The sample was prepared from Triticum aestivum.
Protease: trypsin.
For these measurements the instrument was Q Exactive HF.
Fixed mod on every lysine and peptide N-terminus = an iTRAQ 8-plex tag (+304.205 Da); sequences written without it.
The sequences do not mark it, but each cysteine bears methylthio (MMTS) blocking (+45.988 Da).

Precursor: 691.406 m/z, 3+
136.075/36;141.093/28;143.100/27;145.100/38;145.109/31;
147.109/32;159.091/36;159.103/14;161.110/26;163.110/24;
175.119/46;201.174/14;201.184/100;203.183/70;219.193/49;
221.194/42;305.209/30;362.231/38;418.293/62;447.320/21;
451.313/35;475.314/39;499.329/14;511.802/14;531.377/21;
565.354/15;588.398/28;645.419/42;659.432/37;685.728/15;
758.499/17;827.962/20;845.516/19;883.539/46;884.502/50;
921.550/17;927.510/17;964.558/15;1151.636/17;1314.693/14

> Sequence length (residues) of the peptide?
The peptide is 11 residues long.

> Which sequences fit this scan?
LLNLYETKWQR, 99%

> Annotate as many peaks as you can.
136.075,immonium Y
159.091,immonium W
175.119,y1
305.209,intact tag
418.293,b1
511.802,y5^2
531.377,b2
645.419,b3
685.728,precursor-17^3
758.499,b4
827.962,y10^2
921.550,y4
1151.636,y6
1314.693,y7

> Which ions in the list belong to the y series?
y1, y4, y5, y6, y7 and y10.

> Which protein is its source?
Glutamate--cysteine ligase (LOC123110039, A0A3B5YSU3), residues 477 to 487 (not unique: other genes encoding it, 1).

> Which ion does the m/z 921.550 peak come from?
The ion y4 accounts for m/z 921.550: the last 4 residues (KWQR), charge 1+.